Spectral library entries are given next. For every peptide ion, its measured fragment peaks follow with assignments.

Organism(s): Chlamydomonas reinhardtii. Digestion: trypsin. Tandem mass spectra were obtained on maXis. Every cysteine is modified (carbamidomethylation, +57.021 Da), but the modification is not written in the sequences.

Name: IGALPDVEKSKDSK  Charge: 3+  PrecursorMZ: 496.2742
136.062, 128
141.072, 127
143.118, 127 [a2]
152.055, 122
160.040, 98
171.112, 187 [b2]
175.119, 117
185.120, 102
198.134, 107
208.072, 104
210.026, 236
211.011, 167
212.040, 109
212.105, 171
215.141, 116
216.085, 195
219.113, 101
230.114, 124
242.152, 164 [b3]
254.111, 102
280.163, 104
284.158, 133
285.049, 187
313.158, 148
349.168, 126 [y3]
375.919, 105
382.206, 507
382.234, 173
388.980, 127
408.195, 101
417.718, 109
418.236, 133
441.200, 301
449.219, 195
451.203, 93
466.238, 135
479.256, 131
485.266, 105
557.789, 246 [y10-H2O++]
564.296, 329 [y5]
565.271, 112
566.790, 548 [y10++]
567.801, 108
570.286, 119
579.324, 179
579.488, 94
623.330, 130 [y11++]
642.331, 164
660.481, 111
666.358, 840
669.334, 100
687.369, 492 [y13++]
692.390, 260 [y6]
746.377, 116
763.405, 1000
766.430, 100
821.434, 156 [y7]
834.444, 176
899.445, 108
1036.544, 112
1132.589, 111 [y10]
1133.608, 100
1141.606, 100
2110.530, 93
Assignment confidence: very strong

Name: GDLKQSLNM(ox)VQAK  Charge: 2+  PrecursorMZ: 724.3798
129.103, 439 [y1-H2O]
129.129, 120
130.087, 223 [y1-NH3]
136.062, 729
141.104, 183
147.114, 292 [y1]
152.056, 505
155.082, 203
155.117, 175
162.062, 124
169.098, 142
169.135, 183
170.098, 117
170.135, 118
178.056, 148
192.077, 433
198.087, 202
200.106, 157
200.141, 132 [y2-H2O]
205.100, 115
210.025, 207
214.119, 193
216.089, 1000
218.152, 247 [y2]
219.117, 153
219.152, 120
222.125, 210
228.137, 205
239.103, 128
240.134, 289
242.189, 129
262.089, 168
265.960, 120
266.151, 118
269.142, 115
275.127, 127
283.175, 135
297.156, 168
306.185, 193
311.166, 160
312.047, 144
312.163, 165
322.982, 154
328.197, 265 [y3-H2O]
329.180, 377 [y3-NH3]
346.208, 323 [y3]
375.176, 145
398.203, 165
412.034, 136
414.234, 219 [b4]
445.277, 148 [y4]
452.249, 194
455.258, 162
473.272, 297
498.274, 129
509.236, 305
524.289, 171 [b5-H2O]
528.320, 158
542.293, 202 [b5]
615.336, 120
642.357, 300 [y6-CH4SO]
843.481, 162
856.444, 179 [b8]
1034.518, 138 [y9]
Assignment confidence: very strong

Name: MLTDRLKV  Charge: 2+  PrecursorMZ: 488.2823
144.252, 188
149.023, 226
152.057, 418
159.090, 222
166.052, 238
169.135, 179
172.115, 631
173.126, 211
177.078, 184
185.103, 181
185.140, 192
200.102, 186
201.124, 445
210.025, 466
216.089, 190
217.136, 1000 [a2]
219.134, 253
232.136, 184
245.136, 435 [b2]
246.184, 363 [y2]
247.126, 192
261.304, 177
262.048, 247
270.195, 200
316.680, 173
323.179, 171
326.664, 321
327.167, 443
340.963, 213
347.157, 194
353.127, 175
359.212, 222
388.979, 194
409.213, 184
416.219, 186
422.756, 255
427.297, 422
427.986, 297
437.759, 186
442.245, 169
446.192, 192
452.232, 192
459.265, 791
470.048, 173
471.270, 266
473.266, 308
486.325, 179
490.268, 388
491.295, 583
515.349, 186
539.257, 173
563.302, 226
572.361, 255
586.276, 177
600.328, 175
614.358, 620
624.392, 219
727.435, 196
730.405, 219 [b6]
731.440, 741 [y6]
758.411, 213
786.400, 175
844.521, 529 [y7]
858.499, 312 [b7]
Assignment confidence: strong